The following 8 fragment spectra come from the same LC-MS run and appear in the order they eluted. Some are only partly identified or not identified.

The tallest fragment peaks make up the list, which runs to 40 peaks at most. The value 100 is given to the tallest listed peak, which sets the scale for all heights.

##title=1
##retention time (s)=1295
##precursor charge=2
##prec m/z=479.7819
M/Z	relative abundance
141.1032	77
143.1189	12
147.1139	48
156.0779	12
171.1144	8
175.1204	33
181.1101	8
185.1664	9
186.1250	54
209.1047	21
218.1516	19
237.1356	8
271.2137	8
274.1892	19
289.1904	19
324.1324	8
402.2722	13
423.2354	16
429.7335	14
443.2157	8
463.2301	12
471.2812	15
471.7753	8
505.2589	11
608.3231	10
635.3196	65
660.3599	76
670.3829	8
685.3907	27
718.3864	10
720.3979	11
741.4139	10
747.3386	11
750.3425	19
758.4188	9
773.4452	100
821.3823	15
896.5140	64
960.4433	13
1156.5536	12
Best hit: [Carbamidomethyl]-KIEEIAAK (confidence 45%); alternatively K[Carbamidomethyl]IEEIAAK (confidence 45%)
The peaks do not settle the modification site.
Protein match: Complement C5 (C5, P01031) | Location: 682-689 | Protein's organism: Homo sapiens
Assigned peaks, taking the likeliest candidate: 147.1139 -> y1; 218.1516 -> y2; 289.1904 -> y3; 402.2722 -> y4; 660.3599 -> y6; 773.4452 -> y7; 186.1250 -> b1; 670.3829 -> b5; 741.4139 -> b6; 271.2137 -> a2; 443.2157 -> internal-EEIA

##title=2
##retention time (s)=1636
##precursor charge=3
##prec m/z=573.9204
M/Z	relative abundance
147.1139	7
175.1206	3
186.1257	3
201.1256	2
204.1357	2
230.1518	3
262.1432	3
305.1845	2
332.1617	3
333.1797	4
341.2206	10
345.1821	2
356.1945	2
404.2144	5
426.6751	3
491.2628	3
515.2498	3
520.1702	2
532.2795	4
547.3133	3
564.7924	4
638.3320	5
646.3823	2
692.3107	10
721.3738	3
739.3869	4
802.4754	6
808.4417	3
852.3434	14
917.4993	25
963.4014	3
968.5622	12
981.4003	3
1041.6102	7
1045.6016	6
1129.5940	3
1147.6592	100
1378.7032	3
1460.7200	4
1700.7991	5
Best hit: [Carbamidomethyl]-YKAAFTEC[Carbamidomethyl]C[Carbamidomethyl]QAADK (confidence 60%); alternatively YK[Carbamidomethyl]AAFTEC[Carbamidomethyl]C[Carbamidomethyl]QAADK (confidence 10%)
The peaks do not settle the modification site.
Assigned peaks, taking the likeliest candidate: 147.1139 -> y1; 262.1432 -> y2; 333.1797 -> y3; 404.2144 -> y4; 532.2795 -> y5; 692.3107 -> y6; 852.3434 -> y7; 426.6751 -> y7^2; 981.4003 -> y8; 491.2628 -> b4; 638.3320 -> b5; 739.3869 -> b6; 515.2498 -> y5-NH3; 332.1617 -> b2-NH3; 721.3738 -> b6-H2O; 520.1702 -> internal-C[Carbamidomethyl]C[Carbamidomethyl]QA

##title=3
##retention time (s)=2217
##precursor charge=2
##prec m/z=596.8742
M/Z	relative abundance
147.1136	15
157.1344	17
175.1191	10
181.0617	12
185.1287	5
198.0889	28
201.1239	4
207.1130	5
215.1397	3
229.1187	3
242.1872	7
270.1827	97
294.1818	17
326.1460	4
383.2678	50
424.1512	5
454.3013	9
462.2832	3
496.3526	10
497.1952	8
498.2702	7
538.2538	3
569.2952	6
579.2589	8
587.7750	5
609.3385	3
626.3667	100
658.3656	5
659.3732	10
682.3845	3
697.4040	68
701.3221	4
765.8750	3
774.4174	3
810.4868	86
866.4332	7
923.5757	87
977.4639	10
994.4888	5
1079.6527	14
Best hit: IK[Formyl]IIAPPERK (confidence 85%)
Chemical formula: C55H97N15O14 | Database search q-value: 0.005 | Stretches of unproven order: I1-K2, P6-R9
Assigned peaks: 147.1136 -> y1; 626.3667 -> y5; 697.4040 -> y6; 810.4868 -> y7; 923.5757 -> y8; 270.1827 -> b2; 383.2678 -> b3; 496.3526 -> b4; 609.3385 -> y5-NH3; 242.1872 -> a2; 157.1344 -> internal-IA-CO; 185.1287 -> internal-IA

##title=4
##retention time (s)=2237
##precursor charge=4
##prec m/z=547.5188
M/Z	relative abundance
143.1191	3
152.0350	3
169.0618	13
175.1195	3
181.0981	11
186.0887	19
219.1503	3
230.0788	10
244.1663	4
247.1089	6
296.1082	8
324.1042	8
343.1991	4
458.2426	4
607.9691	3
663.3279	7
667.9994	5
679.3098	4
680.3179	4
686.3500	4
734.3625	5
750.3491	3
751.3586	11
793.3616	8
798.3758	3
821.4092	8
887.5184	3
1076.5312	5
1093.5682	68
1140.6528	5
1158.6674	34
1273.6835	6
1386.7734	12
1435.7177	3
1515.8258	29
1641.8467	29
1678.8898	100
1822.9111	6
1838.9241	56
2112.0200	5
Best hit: GQYC[Carbamidomethyl]YELDEK[Methyl]AVRPGYPK (confidence 70%); alternatively GQYC[Carbamidomethyl]YELDE[Methyl]KAVRPGYPK (confidence 20%)
The peaks do not settle the modification site.
Protein match: Vitronectin (VTN, P04004) | Location: 177-194 | Protein's organism: Homo sapiens
Assigned peaks, taking the likeliest candidate: 244.1663 -> y2; 887.5184 -> y8; 1158.6674 -> y10; 1273.6835 -> y11; 1386.7734 -> y12; 1515.8258 -> y13; 1678.8898 -> y14; 1838.9241 -> y15; 667.9994 -> y16^3; 186.0887 -> b2; 1140.6528 -> y10-H2O; 2112.0200 -> y17-H2O; 169.0618 -> b2-NH3; 296.1082 -> internal-YC[Carbamidomethyl]-CO; 324.1042 -> internal-YC[Carbamidomethyl]; 343.1991 -> internal-EK[Methyl]A

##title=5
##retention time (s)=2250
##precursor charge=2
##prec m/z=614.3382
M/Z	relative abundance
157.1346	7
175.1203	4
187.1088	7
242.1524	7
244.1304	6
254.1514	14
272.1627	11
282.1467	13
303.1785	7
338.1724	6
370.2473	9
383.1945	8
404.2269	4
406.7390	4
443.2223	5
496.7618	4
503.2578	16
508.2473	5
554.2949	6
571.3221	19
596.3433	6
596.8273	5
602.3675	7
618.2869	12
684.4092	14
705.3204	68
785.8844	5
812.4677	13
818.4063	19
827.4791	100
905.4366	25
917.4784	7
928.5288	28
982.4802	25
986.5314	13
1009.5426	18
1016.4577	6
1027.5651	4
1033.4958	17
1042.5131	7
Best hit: [Carbamidomethyl]-ELTPQVVSAAR (confidence 50%); alternatively E[Carbamidomethyl]LTPQVVSAAR (confidence 10%)
The peaks do not settle the modification site.
Assigned peaks, taking the likeliest candidate: 175.1203 -> y1; 404.2269 -> y4; 602.3675 -> y6; 827.4791 -> y8; 928.5288 -> y9; 282.1467 -> b2-H2O; 383.1945 -> b3-H2O; 272.1627 -> a2

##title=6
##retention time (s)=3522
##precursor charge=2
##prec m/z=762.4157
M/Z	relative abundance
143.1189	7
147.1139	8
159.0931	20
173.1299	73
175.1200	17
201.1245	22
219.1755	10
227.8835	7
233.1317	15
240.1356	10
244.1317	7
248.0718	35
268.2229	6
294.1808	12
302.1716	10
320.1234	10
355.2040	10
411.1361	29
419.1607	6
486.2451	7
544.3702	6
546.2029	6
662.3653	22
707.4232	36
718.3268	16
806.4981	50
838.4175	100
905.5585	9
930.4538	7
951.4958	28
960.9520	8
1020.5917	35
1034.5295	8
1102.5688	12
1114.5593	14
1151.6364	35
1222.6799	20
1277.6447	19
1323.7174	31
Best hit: TVTAMDVVYALK[Carbamidomethyl]R (confidence 70%)
Assigned peaks: 175.1200 -> y1; 544.3702 -> y4; 707.4232 -> y5; 806.4981 -> y6; 905.5585 -> y7; 1020.5917 -> y8; 1151.6364 -> y9; 1222.6799 -> y10; 1323.7174 -> y11; 662.3653 -> y11^2; 201.1245 -> b2; 302.1716 -> b3; 355.2040 -> b4-H2O; 486.2451 -> b5-H2O; 173.1299 -> a2; 419.1607 -> internal-TAMD

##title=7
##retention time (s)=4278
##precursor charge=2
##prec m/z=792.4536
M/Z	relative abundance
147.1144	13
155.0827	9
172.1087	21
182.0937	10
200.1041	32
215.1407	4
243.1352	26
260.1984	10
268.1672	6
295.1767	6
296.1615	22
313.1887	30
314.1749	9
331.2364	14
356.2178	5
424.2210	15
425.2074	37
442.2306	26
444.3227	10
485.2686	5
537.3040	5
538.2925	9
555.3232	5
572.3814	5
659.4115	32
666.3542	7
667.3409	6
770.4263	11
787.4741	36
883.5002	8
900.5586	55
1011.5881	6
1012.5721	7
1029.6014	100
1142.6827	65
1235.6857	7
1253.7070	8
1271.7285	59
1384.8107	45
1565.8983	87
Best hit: QALEIELQSQLALK (confidence 99%)
Chemical formula: C70H122N18O23 | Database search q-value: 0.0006 | Protein match: Keratin, type I cytoskeletal 10 (KRT10, P13645) | Location: 373-386 | Protein's organism: Homo sapiens | Specificity: one end was not made by the enzyme | Stretches of unproven order: Q1-A2
Assigned peaks: 147.1144 -> y1; 260.1984 -> y2; 331.2364 -> y3; 444.3227 -> y4; 572.3814 -> y5; 659.4115 -> y6; 787.4741 -> y7; 900.5586 -> y8; 1029.6014 -> y9; 1142.6827 -> y10; 1271.7285 -> y11; 1384.8107 -> y12; 200.1041 -> b2; 313.1887 -> b3; 442.2306 -> b4; 555.3232 -> b5; 1011.5881 -> y9-H2O; 1012.5721 -> y9-NH3; 1253.7070 -> y11-H2O; 182.0937 -> b2-H2O; 295.1767 -> b3-H2O; 296.1615 -> b3-NH3; 424.2210 -> b4-H2O; 425.2074 -> b4-NH3; 537.3040 -> b5-H2O; 538.2925 -> b5-NH3; 666.3542 -> b6-H2O; 667.3409 -> b6-NH3; 1235.6857 -> b11-H2O; 172.1087 -> a2; 215.1407 -> internal-LE-CO; 243.1352 -> internal-LE; 314.1749 -> internal-ALE; 356.2178 -> internal-LEI

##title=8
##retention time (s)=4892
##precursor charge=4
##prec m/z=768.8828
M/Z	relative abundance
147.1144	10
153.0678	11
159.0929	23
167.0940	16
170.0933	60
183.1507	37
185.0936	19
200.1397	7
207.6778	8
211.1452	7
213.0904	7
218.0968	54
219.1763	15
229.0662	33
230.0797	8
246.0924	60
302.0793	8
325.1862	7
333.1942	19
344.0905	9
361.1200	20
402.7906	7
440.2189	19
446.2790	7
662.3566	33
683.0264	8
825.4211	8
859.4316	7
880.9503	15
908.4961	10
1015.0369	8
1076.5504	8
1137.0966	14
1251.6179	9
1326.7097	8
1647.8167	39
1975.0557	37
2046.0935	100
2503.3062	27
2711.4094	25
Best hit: NMDPLNDNIATLLH[Carbamidomethyl]QSSDKFVSELWK (confidence 45%); alternatively NMDPLNDNIATLLHQSSDK[Carbamidomethyl]FVSELWK (confidence 20%)
The peaks do not settle the modification site.
Assigned peaks, taking the likeliest candidate: 147.1144 -> y1; 333.1942 -> y2; 446.2790 -> y3; 662.3566 -> y5; 908.4961 -> y7; 1647.8167 -> y13; 880.9503 -> y14^2; 1975.0557 -> y16; 2046.0935 -> y17; 1137.0966 -> y19^2; 1251.6179 -> y21^2; 246.0924 -> b2; 361.1200 -> b3; 1015.0369 -> y17-NH3^2; 229.0662 -> b2-NH3; 344.0905 -> b3-NH3; 218.0968 -> a2; 183.1507 -> internal-PL-CO; 185.0936 -> internal-DP-CO; 211.1452 -> internal-PL; 213.0904 -> internal-DP; 230.0797 -> internal-ND; 325.1862 -> internal-PLN; 440.2189 -> internal-DPLN; 159.0929 -> W immonium

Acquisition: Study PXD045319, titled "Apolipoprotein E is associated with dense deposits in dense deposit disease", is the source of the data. The analysed material came from Homo sapiens. Experimental condition: material: laser-microdissected glomeruli (FFPE kidney biopsy); clinical group: C3 glomerulonephritis. Protease used: trypsin.